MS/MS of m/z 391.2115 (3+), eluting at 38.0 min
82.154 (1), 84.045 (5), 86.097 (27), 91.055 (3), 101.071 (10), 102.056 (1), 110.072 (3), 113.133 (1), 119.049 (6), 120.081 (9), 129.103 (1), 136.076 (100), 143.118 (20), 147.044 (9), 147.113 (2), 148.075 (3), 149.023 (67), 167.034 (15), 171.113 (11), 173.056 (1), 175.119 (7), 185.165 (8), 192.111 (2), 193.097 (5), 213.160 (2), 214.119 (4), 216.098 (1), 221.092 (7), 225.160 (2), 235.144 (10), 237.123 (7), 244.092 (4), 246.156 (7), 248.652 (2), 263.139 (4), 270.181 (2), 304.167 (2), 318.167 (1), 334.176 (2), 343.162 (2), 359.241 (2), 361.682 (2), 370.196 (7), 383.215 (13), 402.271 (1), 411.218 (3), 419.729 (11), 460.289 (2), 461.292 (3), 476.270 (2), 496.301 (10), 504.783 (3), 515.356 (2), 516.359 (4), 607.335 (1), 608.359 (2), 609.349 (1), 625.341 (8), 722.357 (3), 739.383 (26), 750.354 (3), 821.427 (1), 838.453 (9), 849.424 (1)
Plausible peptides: {"YGLVNELHAR": 0.99}
PTMs: none
Monoisotopic mass: 1170.6146 Da
Mass error: -1.6 ppm
Bond coverage: 9 of 9
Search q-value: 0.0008
Taxon: Paracoccus denitrificans
Order taken from the database: none
Assignments: y1+ = 175.119 | y2+ = 246.156 | y3+ = 383.215 | y3++ = 192.111 | y4+ = 496.301 | y4++ = 248.652 | y5+ = 625.341 | y6+ = 739.383 | y6++ = 370.196 | y7+ = 838.453 | y7++ = 419.729 | y8++ = 476.270 | y9++ = 504.783 | b2+ = 221.092 | b3+ = 334.176 | y5-H2O+ = 607.335 | y5-H2O++ = 304.167 | y6-NH3+ = 722.357 | y6-NH3++ = 361.682 | y7-NH3+ = 821.427 | y7-NH3++ = 411.218 | a2+ = 193.097 | GL-CO internal = 143.118 | GL internal = 171.113 | LV-CO internal = 185.165 | LV internal = 213.160 | VN internal = 214.119 | NE-CO internal = 216.098 | NE internal = 244.092 | GLV internal = 270.181 | VNE internal = 343.162 | immonium E-H2O = 84.045 | immonium L/I = 86.097 | immonium E = 102.056 | immonium H = 110.072 | immonium Y = 136.076

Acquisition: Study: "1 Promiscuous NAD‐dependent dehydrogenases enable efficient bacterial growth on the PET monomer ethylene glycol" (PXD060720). Sample organism: Paracoccus denitrificans SD1. Recorded for this sample: material: cells. Digestion: trypsin. The fragmentation method was HCD, and the measurements were made on Orbitrap Exploris 480.